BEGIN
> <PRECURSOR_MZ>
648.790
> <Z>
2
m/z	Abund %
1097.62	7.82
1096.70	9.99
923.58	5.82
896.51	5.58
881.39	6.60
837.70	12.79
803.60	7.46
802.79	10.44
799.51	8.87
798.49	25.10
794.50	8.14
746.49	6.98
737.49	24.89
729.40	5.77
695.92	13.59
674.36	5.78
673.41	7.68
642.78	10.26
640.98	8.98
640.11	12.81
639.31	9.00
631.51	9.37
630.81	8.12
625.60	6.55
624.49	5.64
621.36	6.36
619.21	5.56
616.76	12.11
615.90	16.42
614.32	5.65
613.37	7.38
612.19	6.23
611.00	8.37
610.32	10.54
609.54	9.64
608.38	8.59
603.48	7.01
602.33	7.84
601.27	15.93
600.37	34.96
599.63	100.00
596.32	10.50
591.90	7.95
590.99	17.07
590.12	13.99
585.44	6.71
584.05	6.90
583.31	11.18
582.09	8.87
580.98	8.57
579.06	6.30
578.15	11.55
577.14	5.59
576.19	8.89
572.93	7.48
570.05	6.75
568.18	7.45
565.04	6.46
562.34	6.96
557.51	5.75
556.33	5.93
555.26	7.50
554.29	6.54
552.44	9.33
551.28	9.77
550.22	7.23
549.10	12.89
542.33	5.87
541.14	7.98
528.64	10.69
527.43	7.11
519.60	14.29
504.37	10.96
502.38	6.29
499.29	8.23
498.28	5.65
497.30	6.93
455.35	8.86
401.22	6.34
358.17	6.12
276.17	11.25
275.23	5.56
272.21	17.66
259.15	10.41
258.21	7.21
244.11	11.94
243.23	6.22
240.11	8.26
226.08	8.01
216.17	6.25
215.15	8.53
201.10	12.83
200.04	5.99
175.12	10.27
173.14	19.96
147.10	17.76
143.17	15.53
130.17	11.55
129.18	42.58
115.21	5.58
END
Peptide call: AAEEPS(ph)KVEEK (secure)
Mods: phosphorylation on S6; Chemical formula: C51H86N13O24P; Theoretical neutral mass: 1295.5646 Da; Source protein: Myristoylated alanine-rich C-kinase substrate (MARCKS, P29966); Species: Homo sapiens; Neutral mass: 1295.565 Da
Peaks accounted for:
mz,ion
147.10,y1
276.17,y2
504.37,y4
896.51,y7
613.37,y10^2
143.17,b2
272.21,b3
401.22,b4
129.18,y1-H2O
258.21,y2-H2O
259.15,y2-NH3
798.49,y7-H3PO4
794.50,b8-H3PO4
923.58,b9-H3PO4
115.21,a2
244.11,a3
599.63,parent-H3PO4^2
640.11,parent-H2O^2

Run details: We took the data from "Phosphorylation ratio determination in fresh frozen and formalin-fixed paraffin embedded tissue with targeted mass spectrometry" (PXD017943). This one is from Homo sapiens. Sample conditions: material: fresh frozen brain tissue; clinical group: normal brain. The experiment used Orbitrap Fusion Lumos as its mass spectrometer. Fragments were measured at unit resolution, so match them within 0.5 m/z.